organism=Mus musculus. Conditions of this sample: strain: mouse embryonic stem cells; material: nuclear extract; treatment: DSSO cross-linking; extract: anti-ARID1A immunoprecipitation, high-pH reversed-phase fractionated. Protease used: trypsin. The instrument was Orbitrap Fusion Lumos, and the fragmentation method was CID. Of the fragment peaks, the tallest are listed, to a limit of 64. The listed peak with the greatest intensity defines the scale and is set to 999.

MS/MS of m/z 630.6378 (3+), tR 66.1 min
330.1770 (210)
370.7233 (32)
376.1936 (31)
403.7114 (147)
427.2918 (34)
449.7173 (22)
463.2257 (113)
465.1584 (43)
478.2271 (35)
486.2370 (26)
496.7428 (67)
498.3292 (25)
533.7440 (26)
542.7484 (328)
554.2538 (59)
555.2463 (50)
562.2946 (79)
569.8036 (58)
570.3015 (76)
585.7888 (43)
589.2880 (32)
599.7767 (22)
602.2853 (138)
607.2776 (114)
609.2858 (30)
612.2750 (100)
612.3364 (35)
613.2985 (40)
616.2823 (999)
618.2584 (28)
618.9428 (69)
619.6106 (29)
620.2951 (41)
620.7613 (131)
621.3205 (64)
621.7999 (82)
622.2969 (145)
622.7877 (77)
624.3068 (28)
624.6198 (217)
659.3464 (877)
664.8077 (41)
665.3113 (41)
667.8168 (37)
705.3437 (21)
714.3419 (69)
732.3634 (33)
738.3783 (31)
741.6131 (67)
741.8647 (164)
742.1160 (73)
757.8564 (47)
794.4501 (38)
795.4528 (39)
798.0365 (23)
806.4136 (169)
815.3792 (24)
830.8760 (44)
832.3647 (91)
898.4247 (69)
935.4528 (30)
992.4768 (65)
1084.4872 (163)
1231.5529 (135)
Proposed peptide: PRVDDDSLGEFPVSNSR (high, 90%)
Modified residues: none
Molecular formula: C79H124N24O30
Monoisotopic mass: 1888.8915 Da
Bonds covered: 7 of 16
Protein: Zinc finger protein ubi-d4 (Dpf2, Q61103)
Protein's organism: Mus musculus
Measured neutral mass: 1888.892 Da
Termini: one end was not made by the enzyme
Stretches of unproven order: P1-L8, N15-R17
Marked peaks: {"y6 2+": 330.1770, "y3": 376.1936, "y7 2+": 403.7114, "b8 2+": 449.7173, "y4": 463.2257, "b9 2+": 478.2271, "y9 2+": 496.7428, "b10-H2O 2+": 533.7440, "b10 2+": 542.7484, "y5": 562.2946, "b11-H2O 2+": 607.2776, "b11 2+": 616.2823, "y6": 659.3464, "b12 2+": 664.8077, "b12 2+ iso1": 665.3113, "b13-H2O 2+": 705.3437, "b13 2+": 714.3419, "b14 2+": 757.8564, "y7": 806.4136, "b8": 898.4247, "y8": 935.4528, "y9": 992.4768, "b10": 1084.4872, "b11": 1231.5529}